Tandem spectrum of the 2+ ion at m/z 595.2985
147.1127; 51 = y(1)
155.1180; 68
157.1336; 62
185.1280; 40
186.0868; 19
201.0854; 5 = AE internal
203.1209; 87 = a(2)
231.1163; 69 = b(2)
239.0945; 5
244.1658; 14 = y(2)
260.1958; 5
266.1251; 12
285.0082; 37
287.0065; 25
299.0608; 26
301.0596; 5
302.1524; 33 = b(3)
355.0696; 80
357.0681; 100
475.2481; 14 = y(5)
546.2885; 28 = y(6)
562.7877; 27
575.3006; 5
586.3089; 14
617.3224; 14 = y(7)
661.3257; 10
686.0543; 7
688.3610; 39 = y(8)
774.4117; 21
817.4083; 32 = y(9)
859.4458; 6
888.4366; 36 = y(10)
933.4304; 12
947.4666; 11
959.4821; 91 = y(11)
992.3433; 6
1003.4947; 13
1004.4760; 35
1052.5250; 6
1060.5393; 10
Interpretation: VMAAEAAAGSSPK
Match confidence: 99%
Could also be: none close
PTMs: none; Theoretical neutral mass: 1188.5809 Da; Precursor error: +1.3 ppm; Explained intensity: 44%; Backbone bonds with an ion: 9 of 12; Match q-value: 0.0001; From protein: Poly(U)-binding-splicing factor rnp-6 (rnp-6, Q9N3S4); Organism: Caenorhabditis elegans; Order not shown by the fragments: V1-M2, G9-S11

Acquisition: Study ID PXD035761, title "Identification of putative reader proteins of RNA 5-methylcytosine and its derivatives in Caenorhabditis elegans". Derived from Caenorhabditis elegans. Experimental condition: material: whole worm lysate, RNA bait pulldown; time: gravid adult; medium: NGM plates with E. coli HB101. Digestion was done with trypsin. Tandem mass spectra were obtained on Q Exactive. Multiply charged fragments may be listed at their singly charged m/z, since the data were charge-deconvoluted.